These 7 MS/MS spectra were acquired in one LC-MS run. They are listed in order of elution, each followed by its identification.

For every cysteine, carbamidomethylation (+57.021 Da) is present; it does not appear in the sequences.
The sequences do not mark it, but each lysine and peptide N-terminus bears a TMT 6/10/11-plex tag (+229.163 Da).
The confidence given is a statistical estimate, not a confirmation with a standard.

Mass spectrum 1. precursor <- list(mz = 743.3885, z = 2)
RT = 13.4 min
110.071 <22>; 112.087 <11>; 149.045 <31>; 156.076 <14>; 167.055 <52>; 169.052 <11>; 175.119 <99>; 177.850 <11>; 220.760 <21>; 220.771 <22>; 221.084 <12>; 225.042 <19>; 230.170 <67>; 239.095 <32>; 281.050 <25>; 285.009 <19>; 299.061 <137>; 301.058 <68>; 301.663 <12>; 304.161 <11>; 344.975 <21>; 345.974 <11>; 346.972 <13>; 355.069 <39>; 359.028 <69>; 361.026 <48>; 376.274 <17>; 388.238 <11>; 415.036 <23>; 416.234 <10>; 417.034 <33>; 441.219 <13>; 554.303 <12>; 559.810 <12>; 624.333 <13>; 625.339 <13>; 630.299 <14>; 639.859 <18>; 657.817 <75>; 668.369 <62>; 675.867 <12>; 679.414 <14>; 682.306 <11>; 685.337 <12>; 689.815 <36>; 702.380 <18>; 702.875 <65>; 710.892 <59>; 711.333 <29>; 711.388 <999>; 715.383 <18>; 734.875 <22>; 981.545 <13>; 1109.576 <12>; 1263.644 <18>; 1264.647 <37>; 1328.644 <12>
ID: M[+15.9949]ENQIALHER [90%]
Molecular formula: C59[13C]4H105N18[15N]O20S | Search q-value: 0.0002 | Measured neutral mass: 1484.762 Da
Fragment annotation: 110.07 = Imm-H | 112.09 = Imm-R-NH3 | 175.12 = y1 | 230.17 = tag ion | 304.16 = y2 | 441.22 = y3 | 554.30 = y4 | 625.34 = y5 | 711.39 = prec-CH4SO++ | 734.88 = prec-NH3++ | 1109.58 = y9

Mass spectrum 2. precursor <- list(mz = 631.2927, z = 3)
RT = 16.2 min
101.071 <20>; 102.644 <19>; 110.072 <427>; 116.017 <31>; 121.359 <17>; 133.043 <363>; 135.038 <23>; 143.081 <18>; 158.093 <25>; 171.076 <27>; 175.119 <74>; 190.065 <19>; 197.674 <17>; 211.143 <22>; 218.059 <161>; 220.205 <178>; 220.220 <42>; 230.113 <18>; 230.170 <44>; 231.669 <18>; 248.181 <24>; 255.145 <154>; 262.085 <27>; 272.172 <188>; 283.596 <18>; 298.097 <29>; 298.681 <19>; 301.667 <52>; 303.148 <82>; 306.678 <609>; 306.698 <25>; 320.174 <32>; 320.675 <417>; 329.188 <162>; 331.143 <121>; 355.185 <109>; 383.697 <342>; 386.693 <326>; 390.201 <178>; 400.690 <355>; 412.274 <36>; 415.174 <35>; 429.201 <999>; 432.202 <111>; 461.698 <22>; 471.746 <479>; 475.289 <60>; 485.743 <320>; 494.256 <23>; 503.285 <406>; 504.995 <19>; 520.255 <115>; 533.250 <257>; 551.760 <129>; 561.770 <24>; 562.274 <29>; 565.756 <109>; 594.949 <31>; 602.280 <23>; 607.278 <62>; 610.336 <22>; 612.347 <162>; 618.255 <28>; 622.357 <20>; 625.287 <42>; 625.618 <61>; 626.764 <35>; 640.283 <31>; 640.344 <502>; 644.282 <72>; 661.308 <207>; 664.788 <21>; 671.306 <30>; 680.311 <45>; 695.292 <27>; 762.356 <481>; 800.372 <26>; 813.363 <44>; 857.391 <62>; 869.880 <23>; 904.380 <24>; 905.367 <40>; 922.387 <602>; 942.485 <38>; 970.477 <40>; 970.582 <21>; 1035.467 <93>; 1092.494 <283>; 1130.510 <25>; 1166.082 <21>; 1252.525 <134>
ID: CLHCGLCTQTCPR [99%]
Molecular formula: C72[13C]4H127N24[15N]O23S4 | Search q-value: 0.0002 | Species: Oceanidesulfovibrio marinus | Measured neutral mass: 1890.856 Da
Fragment annotation: 101.07 = Imm-Q | 110.07 = Imm-H | 133.04 = Imm-C(cam) | 158.09 = y1-NH3 | 175.12 = y1 | 190.07 = CG-CO internal | 218.06 = CG internal | 230.11 = TQ internal | 230.17 = tag ion | 255.15 = y2-NH3 | 262.09 = CT internal | 272.17 = y2 | 298.10 = HC internal | 320.68 = b3++ | 331.14 = CGL internal | 390.20 = b1 | 400.69 = b4++ | 415.17 = y3-NH3 | 429.20 = b5++ | 432.20 = y3 | 461.70 = y7++ | 475.29 = a2 | 485.74 = b6++ | 503.29 = b2 | 533.25 = y4 | 565.76 = b7++ | 607.28 = b8-H2O++ | 612.35 = a3 | 618.26 = y10-NH3++ | 625.29 = prec-H2O+++ | 625.62 = prec-NH3+++ | 626.76 = y10++ | 640.34 = b3 | 644.28 = y5-NH3 | 661.31 = y5 | 671.31 = b9-H2O++ | 680.31 = b9++ | 695.29 = y11++ | 762.36 = y6 | 800.37 = b4 | 857.39 = b5 | 904.38 = y7-H2O | 905.37 = y7-NH3 | 922.39 = y7 | 942.49 = a6 | 970.48 = b6 | 1035.47 = y8 | 1092.49 = y9 | 1130.51 = b7 | 1252.53 = y10

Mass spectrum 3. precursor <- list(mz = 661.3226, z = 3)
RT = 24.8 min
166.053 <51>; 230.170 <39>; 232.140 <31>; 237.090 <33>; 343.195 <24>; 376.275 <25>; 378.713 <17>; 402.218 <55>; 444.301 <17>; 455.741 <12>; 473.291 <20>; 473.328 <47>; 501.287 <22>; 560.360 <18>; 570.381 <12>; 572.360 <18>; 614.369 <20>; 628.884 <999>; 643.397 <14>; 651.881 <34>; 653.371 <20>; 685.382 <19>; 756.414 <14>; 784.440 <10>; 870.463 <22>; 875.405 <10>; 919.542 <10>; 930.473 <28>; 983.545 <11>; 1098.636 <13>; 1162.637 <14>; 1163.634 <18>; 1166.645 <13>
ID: TIQQDDIESCM[+15.9949]AIGR [90%]
Molecular formula: C77[13C]4H137N22[15N]O30S2 | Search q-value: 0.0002 | Species: Oceanidesulfovibrio marinus | Measured neutral mass: 1980.946 Da
Fragment annotation: 230.17 = tag ion | 232.14 = y2 | 444.30 = b2 | 572.36 = b3 | 875.41 = y8-CH4SO | 930.47 = b6

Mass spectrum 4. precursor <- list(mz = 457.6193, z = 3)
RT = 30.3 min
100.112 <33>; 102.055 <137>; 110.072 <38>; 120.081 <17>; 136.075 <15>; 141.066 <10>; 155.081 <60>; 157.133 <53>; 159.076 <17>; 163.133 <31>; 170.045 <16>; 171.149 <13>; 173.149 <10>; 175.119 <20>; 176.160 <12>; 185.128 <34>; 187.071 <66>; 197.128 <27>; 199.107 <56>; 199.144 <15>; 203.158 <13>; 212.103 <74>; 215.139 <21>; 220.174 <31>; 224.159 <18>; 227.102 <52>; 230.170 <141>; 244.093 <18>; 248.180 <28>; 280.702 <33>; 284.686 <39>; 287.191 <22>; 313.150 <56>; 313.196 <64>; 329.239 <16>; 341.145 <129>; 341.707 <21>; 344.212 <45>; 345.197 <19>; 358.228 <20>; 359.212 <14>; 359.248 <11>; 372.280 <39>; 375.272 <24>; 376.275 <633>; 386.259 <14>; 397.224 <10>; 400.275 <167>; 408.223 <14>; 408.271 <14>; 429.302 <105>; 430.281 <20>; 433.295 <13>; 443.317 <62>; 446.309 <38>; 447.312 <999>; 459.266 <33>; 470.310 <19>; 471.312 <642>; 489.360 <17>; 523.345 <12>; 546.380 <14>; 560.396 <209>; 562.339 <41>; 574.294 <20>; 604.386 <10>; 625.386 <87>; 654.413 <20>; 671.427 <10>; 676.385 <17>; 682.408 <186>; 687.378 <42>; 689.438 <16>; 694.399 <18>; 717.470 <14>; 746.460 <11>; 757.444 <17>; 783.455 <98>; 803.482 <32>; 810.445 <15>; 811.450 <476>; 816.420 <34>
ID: GLAPGGELAK [99%]
Molecular formula: C56[13C]8H109N13[15N]2O17 | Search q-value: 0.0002 | Species: Oceanidesulfovibrio marinus | Measured neutral mass: 1369.836 Da
Fragment annotation: 102.06 = Imm-E | 155.08 = PG internal | 157.13 = LA-CO internal | 159.08 = GE-CO internal | 185.13 = LA internal | 187.07 = GE internal | 212.10 = PGG internal | 224.16 = y2++ | 230.17 = tag ion | 244.09 = GGE internal | 280.70 = y3++ | 287.19 = b1 | 341.15 = PGGE internal | 359.25 = y1-NH3 | 372.28 = a2 | 376.28 = y1 | 400.28 = b2 | 429.30 = y2-H2O | 430.28 = y2-NH3 | 443.32 = a3 | 447.31 = y2 | 471.31 = b3 | 560.40 = y3 | 625.39 = b5 | 654.41 = a6 | 671.43 = y4-H2O | 682.41 = b6 | 689.44 = y4 | 746.46 = y5 | 783.46 = a7 | 803.48 = y6 | 811.45 = b7

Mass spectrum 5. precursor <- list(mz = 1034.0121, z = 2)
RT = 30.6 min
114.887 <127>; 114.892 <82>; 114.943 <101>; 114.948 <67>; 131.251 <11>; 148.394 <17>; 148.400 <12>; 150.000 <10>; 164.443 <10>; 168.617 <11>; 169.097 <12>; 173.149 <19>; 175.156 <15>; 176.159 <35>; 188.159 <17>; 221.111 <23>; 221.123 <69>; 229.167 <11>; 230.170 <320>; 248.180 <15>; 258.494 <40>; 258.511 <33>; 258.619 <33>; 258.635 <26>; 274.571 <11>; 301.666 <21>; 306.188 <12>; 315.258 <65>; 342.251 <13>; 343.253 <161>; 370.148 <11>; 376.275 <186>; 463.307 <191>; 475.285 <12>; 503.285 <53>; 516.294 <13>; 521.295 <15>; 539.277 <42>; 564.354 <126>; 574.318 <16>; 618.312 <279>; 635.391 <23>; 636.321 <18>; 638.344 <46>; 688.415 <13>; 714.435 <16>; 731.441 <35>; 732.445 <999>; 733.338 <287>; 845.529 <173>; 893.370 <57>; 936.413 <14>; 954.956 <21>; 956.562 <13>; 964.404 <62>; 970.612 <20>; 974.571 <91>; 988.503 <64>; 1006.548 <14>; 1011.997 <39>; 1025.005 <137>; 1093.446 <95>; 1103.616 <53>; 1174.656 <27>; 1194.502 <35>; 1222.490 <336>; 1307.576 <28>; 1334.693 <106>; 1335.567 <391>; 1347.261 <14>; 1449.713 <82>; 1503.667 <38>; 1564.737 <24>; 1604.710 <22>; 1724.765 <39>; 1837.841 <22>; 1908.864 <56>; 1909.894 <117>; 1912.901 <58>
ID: LCDDCAEEIPATSK [99%]
Molecular formula: C80[13C]8H145N19[15N]2O31S2 | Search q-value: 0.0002 | Species: Oceanidesulfovibrio marinus | Measured neutral mass: 2066.010 Da
Fragment annotation: 169.10 = PA internal | 230.17 = tag ion | 315.26 = a1 | 343.25 = b1 | 376.28 = y1 | 463.31 = y2 | 475.29 = a2 | 503.29 = b2 | 564.35 = y3 | 618.31 = b3 | 635.39 = y4 | 714.44 = y5-H2O | 732.45 = y5 | 733.34 = b4 | 845.53 = y6 | 893.37 = b5 | 936.41 = a6 | 956.56 = y7-H2O | 964.40 = b6 | 974.57 = y7 | 1025.01 = prec-H2O++ | 1093.45 = b7 | 1103.62 = y8 | 1174.66 = y9 | 1194.50 = a8 | 1222.49 = b8 | 1307.58 = a9 | 1335.57 = b9 | 1449.71 = y11 | 1503.67 = b11 | 1564.74 = y12 | 1604.71 = b12 | 1724.77 = y13

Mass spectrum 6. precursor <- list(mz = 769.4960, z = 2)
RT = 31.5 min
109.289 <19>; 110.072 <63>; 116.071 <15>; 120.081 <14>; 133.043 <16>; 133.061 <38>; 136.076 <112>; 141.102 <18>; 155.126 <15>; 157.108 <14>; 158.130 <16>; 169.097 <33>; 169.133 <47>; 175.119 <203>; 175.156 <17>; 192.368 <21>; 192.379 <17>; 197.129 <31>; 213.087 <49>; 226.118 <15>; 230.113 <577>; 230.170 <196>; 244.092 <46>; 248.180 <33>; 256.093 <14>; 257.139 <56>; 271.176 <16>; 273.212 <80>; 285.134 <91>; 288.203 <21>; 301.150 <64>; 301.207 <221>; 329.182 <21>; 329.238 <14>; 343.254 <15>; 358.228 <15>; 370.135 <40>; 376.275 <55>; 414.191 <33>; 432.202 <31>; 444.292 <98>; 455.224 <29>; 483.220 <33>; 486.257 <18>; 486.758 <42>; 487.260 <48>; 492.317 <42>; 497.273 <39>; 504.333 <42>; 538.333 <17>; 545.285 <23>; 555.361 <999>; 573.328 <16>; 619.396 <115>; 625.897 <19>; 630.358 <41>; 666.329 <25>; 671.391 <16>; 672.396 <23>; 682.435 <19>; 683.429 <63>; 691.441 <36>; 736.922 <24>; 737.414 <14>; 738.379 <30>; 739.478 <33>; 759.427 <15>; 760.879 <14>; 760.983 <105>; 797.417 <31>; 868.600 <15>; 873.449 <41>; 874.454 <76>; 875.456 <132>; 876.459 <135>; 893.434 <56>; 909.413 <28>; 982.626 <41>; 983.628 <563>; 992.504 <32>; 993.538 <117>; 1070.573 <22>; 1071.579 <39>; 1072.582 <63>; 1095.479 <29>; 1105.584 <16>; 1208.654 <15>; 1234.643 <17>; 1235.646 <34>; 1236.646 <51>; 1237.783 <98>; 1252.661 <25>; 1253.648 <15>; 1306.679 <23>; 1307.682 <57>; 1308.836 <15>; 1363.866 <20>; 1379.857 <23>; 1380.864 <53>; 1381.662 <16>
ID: APLKDPVALR [98%]
Molecular formula: C65[13C]8H126N16[15N]2O17 | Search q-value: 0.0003 | Species: Oceanidesulfovibrio marinus | Measured neutral mass: 1536.977 Da
Fragment annotation: 157.11 = y1-H2O | 169.13 = PV-CO internal | 175.12 = y1 | 197.13 = PV internal | 213.09 = DP internal | 230.17 = tag ion | 271.18 = y2-NH3 | 273.21 = a1 | 288.20 = y2 | 301.21 = b1 | 492.32 = b5++ | 538.33 = y5-NH3 | 555.36 = y5 | 619.40 = y9++ | 625.90 = b8++ | 682.44 = b9++ | 683.43 = PLKD internal | 760.98 = prec-NH3++ | 868.60 = b4 | 983.63 = b5 | 1237.78 = y9 | 1363.87 = b9

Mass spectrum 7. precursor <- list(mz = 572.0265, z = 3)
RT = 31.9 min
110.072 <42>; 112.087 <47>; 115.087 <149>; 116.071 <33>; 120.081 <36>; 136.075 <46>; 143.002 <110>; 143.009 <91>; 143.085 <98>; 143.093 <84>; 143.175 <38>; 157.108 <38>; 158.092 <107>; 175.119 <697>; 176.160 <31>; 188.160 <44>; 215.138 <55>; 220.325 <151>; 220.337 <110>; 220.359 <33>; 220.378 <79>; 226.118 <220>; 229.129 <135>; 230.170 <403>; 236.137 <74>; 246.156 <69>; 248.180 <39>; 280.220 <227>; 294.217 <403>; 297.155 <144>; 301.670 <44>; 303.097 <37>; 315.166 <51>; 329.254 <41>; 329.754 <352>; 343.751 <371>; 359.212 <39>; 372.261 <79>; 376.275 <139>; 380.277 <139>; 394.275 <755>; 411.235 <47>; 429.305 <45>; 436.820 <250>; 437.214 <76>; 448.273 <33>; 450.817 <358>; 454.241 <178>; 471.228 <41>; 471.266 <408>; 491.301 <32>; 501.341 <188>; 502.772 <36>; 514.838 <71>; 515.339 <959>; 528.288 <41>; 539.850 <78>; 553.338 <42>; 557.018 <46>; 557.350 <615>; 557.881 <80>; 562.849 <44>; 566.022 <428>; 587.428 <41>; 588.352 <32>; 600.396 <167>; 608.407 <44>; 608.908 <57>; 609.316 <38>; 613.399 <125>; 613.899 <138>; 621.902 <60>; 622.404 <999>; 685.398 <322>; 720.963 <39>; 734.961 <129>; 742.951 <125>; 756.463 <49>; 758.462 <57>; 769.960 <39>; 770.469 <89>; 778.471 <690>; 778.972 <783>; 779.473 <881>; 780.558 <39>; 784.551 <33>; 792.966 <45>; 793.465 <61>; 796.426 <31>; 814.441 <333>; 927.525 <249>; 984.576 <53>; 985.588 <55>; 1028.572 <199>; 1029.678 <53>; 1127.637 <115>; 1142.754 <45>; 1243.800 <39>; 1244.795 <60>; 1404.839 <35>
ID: KVTLELTPQAR [99%]
Molecular formula: C71[13C]8H138N18[15N]2O21 | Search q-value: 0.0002 | Species: Oceanidesulfovibrio marinus | Measured neutral mass: 1713.058 Da
Fragment annotation: 112.09 = Imm-R-NH3 | 157.11 = y1-H2O | 158.09 = y1-NH3 | 175.12 = y1 | 215.14 = TL internal | 226.12 = PQ internal | 229.13 = y2-NH3 | 230.17 = tag ion | 236.14 = y4++ | 246.16 = y2 | 294.22 = b1++ | 297.16 = PQA internal | 343.75 = b2++ | 394.28 = b3++ | 450.82 = b4++ | 454.24 = y4-NH3 | 471.27 = y4 | 515.34 = b5++ | 566.02 = prec-H2O+++ | 587.43 = b1 | 613.40 = b7-H2O++ | 613.90 = b7-H2O++ isotope | 622.40 = b7++ | 685.40 = y6 | 734.96 = b9++ | 796.43 = y7-H2O | 814.44 = y7 | 927.53 = y8 | 1028.57 = y9 | 1029.68 = b5 | 1127.64 = y10 | 1142.75 = b6 | 1243.80 = b7

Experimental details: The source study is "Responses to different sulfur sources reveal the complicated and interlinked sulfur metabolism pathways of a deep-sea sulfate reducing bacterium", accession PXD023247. Organism of origin: Oceanidesulfovibrio marinus. Cells lysed by sonication in 8 M urea; reduced, alkylated, trypsin digested; TMT labelled, pooled; high-pH reverse-phase fractionation; nanoLC-MS/MS on Q Exactive Plus, NSI positive mode, data-dependent acquisition. Conditions of this sample: run type: fraction series; strain: CS1; material: cells. The protein sample was treated with trypsin for digestion. Instrument: Q Exactive Plus; fragmentation: HCD.